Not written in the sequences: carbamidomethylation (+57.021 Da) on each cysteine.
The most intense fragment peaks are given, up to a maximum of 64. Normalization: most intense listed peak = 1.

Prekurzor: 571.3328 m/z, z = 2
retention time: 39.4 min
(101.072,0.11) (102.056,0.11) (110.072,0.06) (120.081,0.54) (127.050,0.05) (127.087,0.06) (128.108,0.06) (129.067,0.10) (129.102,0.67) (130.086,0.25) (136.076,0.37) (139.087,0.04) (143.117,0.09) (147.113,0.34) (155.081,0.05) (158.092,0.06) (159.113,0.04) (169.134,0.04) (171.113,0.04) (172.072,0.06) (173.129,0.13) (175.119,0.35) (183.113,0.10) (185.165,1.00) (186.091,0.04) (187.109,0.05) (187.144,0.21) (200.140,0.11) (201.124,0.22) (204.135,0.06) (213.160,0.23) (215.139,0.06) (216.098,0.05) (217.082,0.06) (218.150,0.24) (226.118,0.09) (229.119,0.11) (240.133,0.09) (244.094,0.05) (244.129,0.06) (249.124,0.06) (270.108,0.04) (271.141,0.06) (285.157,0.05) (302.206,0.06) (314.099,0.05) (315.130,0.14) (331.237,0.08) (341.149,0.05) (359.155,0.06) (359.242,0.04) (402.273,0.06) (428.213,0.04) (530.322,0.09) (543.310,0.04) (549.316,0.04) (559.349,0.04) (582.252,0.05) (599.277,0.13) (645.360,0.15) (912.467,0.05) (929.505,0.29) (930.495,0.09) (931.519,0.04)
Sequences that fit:
1. LVGNIDQAIAK [0.99]
Cleavages seen: 7 of 10
Organism: Phaeodactylum tricornutum
Precursor neutral mass: 1140.651 Da
Residues the ladder does not order: L1-V2, G3-I5
Peaks accounted for:
* 101.07 = Imm-Q
* 129.10 = y1-H2O
* 130.09 = y1-NH3
* 147.11 = y1
* 185.17 = a2
* 200.14 = y2-H2O
* 201.12 = y2-NH3
* 213.16 = b2
* 218.15 = y2
* 271.14 = internal-VGN
* 285.16 = internal-GNI
* 315.13 = internal-DQA
* 331.24 = y3
* 402.27 = y4
* 428.21 = internal-IDQA
* 530.32 = y5
* 645.36 = y6
* 912.47 = y9-NH3
* 929.51 = y9

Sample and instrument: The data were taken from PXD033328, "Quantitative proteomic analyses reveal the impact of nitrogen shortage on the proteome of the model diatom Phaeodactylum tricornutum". Source organism: Phaeodactylum tricornutum. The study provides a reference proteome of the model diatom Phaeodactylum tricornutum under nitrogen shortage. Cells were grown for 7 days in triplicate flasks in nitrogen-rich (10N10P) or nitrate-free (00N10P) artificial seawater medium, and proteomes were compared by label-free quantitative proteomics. Protease: trypsin. Instrument and fragmentation method: Q Exactive HF, HCD.